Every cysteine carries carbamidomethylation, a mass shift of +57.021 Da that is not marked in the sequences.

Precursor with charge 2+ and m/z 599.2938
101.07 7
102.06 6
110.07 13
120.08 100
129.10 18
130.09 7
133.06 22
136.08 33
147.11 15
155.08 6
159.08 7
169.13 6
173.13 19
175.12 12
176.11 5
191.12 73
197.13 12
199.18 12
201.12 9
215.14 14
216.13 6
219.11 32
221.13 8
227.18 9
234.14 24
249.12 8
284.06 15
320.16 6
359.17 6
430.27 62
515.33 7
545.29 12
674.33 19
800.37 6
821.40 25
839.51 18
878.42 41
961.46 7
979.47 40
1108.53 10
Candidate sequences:
* AFTGFEDPVSK, probability 0.99
Elemental formula: C55H80N12O18 | Explained intensity: 73% | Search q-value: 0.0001 | Species: Danio rerio | Precursor neutral mass: 1196.573 Da | Stretches of unproven order: A1-F2, P8-V9
Matched peaks:
m/z 147.11: y1 +K
m/z 234.14: y2 +S
m/z 430.27: y4 +PV
m/z 545.29: y5 +D
m/z 674.33: y6 +E
m/z 821.40: y7 +F
m/z 878.42: y8 +G
m/z 979.47: y9 +T
m/z 219.11: b2 +AF
m/z 320.16: b3 +T
m/z 129.10: y1-H2O
m/z 130.09: y1-NH3
m/z 216.13: y2-H2O
m/z 961.46: y9-H2O
m/z 1108.53: y10-H2O
m/z 359.17: b4-H2O
m/z 191.12: a2
m/z 159.08: int(TG)
m/z 169.13: int(PV-CO)
m/z 197.13: int(PV)
m/z 221.13: int(FT-CO)
m/z 249.12: int(FT)
m/z 102.06: imm(E)
m/z 120.08: imm(F)

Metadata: Sample: Danio rerio. Sample details: material: larval heads. Proteins were subjected to digestion with trypsin. The spectra were recorded on Q Exactive. The software merged each recognised isotope cluster into one peak at charge 1.